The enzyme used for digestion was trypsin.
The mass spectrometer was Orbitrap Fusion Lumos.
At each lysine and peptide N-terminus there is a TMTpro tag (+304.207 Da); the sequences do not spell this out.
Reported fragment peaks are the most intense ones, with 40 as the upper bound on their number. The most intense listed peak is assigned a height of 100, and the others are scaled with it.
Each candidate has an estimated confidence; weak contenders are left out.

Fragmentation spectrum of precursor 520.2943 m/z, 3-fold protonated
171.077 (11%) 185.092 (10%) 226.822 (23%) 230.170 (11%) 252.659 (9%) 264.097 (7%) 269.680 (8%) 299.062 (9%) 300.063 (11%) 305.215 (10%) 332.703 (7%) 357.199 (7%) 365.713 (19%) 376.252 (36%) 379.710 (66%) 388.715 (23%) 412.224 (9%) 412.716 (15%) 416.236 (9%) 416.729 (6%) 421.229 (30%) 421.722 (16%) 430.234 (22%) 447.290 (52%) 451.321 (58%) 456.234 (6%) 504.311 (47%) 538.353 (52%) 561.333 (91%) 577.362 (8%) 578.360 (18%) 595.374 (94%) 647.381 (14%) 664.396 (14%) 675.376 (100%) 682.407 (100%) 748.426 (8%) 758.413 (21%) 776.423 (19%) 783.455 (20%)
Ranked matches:
- AAGGNTTSGSK (0.99)
Formula: C52[13C]14H113N15[15N]4O23 | Monoisotopic mass: 1557.8608 Da | Precursor mass error: +0.2 ppm | Intensity explained: 69% | Bonds covered: 10 of 10 | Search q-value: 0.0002 | Residues the ladder does not order: none
Identified fragments:
171.077 (11%)[?] 185.092 (10%)[?] 226.822 (23%)[?] 230.170 (11%)[?] 252.659 (9%)[?] 264.097 (7%)[?] 269.680 (8%)[y2++] 299.062 (9%)[?] 300.063 (11%)[?] 305.215 (10%)[cleaved tag] 332.703 (7%)[y4-H2O++] 357.199 (7%)[?] 365.713 (19%)[?] 376.252 (36%)[b1] 379.710 (66%)[?] 388.715 (23%)[?] 412.224 (9%)[?] 412.716 (15%)[?] 416.236 (9%)[?] 416.729 (6%)[?] 421.229 (30%)[?] 421.722 (16%)[?] 430.234 (22%)[?] 447.290 (52%)[b2] 451.321 (58%)[y1] 456.234 (6%)[?] 504.311 (47%)[b3] 538.353 (52%)[y2] 561.333 (91%)[b4] 577.362 (8%)[y3-H2O] 578.360 (18%)[?] 595.374 (94%)[y3] 647.381 (14%)[a5] 664.396 (14%)[y4-H2O] 675.376 (100%)[b5] 682.407 (100%)[y4] 748.426 (8%)[a6] 758.413 (21%)[b6-H2O] 776.423 (19%)[b6] 783.455 (20%)[y5]